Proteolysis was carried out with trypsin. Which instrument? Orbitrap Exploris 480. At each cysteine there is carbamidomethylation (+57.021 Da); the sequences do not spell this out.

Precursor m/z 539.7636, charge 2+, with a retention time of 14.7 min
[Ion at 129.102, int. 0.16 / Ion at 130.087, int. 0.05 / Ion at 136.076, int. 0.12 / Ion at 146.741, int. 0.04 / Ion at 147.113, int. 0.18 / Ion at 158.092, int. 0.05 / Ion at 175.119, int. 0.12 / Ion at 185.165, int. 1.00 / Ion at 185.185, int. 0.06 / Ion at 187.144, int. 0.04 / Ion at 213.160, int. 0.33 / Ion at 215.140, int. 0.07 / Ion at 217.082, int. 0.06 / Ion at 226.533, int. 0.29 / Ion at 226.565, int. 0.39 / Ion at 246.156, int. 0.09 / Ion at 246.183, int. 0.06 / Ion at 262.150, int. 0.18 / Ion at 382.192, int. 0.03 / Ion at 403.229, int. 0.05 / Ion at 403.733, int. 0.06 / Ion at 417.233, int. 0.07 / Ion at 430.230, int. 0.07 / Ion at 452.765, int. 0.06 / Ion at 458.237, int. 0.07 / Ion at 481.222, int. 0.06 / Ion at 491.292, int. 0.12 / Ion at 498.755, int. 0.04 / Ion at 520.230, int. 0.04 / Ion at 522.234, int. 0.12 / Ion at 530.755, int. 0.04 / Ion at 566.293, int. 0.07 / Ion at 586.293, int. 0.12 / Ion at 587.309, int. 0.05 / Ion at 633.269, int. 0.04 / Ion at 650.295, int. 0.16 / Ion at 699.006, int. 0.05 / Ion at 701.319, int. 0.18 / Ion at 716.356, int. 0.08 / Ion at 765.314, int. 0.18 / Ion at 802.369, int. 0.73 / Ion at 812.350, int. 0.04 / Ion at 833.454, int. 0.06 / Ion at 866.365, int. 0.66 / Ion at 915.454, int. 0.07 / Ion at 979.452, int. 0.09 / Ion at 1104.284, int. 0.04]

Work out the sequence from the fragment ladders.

The neutral mass is 1077.513 Da for the 2+ precursor at m/z 539.7636.

Start at 19.018 (water plus a proton) and follow the y series from the C-terminus:
y1 175.119: +156.101 = R
y2 246.156: +71.037 = A
y4 522.234: +276.078 = a gap, perhaps E + M(+15.99)
y5 650.295: +128.061 = Q
y6 765.314: +115.019 = D
y7 866.365: +101.051 = T
y8 979.452: +113.087 = L/I
Last y ion to MH+: 99.07 = V

The steps fix VLTDQ[276.078]AR, where a mass stands for residues that they leave open. Each L may be isoleucine.

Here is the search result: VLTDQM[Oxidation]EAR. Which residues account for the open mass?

276.078 = M[Oxidation]E (calculated 276.078)
Calculated mass 1077.512 Da; observed 1077.513 Da.

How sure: 99%
Assigned peaks:
- 185.165: a(2)
- 802.369: y(7)-CH4SO
- 866.365: y(7)
- 213.160: b(2)
- 701.319: y(6)-CH4SO
- 765.314: y(6)
- 650.295: y(5)
- 175.119: y(1)
- 586.293: y(5)-CH4SO
- 522.234: y(4)
- 979.452: y(8)
- 246.156: y(2)
- 215.140: LT internal
- 915.454: y(8)-CH4SO
- 458.237: y(4)-CH4SO
- 481.222: y(8)-H2O++
- 217.082: TD internal
- 158.092: y(1)-NH3
- 530.755: precursor-H2O++
- 187.144: LT-CO internal
- 633.269: y(5)-NH3